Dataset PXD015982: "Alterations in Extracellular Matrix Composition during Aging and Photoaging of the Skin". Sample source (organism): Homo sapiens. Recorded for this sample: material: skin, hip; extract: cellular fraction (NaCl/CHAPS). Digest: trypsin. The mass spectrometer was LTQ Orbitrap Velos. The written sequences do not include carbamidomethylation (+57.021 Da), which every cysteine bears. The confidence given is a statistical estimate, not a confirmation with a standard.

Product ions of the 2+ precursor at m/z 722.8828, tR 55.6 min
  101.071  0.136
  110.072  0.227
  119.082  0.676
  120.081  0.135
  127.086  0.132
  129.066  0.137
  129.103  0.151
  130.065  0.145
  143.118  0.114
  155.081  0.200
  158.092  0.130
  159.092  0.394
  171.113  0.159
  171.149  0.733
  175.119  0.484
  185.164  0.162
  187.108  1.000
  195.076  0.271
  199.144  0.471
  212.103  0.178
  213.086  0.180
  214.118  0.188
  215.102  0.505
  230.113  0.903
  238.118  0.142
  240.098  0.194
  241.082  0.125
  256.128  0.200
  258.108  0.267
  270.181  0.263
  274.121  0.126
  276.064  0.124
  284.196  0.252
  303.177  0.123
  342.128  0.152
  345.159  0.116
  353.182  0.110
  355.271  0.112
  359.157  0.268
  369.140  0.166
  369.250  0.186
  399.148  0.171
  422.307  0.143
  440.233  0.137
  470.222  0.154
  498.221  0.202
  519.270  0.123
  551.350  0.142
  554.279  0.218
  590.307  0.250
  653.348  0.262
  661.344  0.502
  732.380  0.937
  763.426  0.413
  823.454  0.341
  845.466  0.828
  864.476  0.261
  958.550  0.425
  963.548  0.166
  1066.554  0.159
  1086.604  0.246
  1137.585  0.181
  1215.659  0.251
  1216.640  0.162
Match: TQEQLLAAAMAAAR
Confidence: 0.99
Modified residues: none
Calculated monoisotopic mass: 1443.7504 Da
Backbone bonds with an ion: 9 of 13
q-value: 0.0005
Source protein: Adipocyte enhancer-binding protein 1 (AEBP1, Q8IUX7)
Protein positions: 780-793
Species: Homo sapiens
Measured neutral mass: 1443.751 Da
Termini: one end was not made by the enzyme
Order taken from the database: T1-Q2, M10-A13
Assignments: 101.07: imm. Q | 158.09: y(1)-NH3 | 175.12: y(1) | 212.10: b(2)-H2O | 213.09: b(2)-NH3 | 214.12: internal AAA | 230.11: b(2) | 274.12: internal AAM | 342.13: b(3)-NH3 | 345.16: internal AAAM | 359.16: b(3) | 369.25: internal LLAA | 519.27: y(5) | 590.31: y(6) | 661.34: y(7) | 732.38: y(8) | 845.47: y(9) | 958.55: y(10) | 1086.60: y(11) | 1215.66: y(12)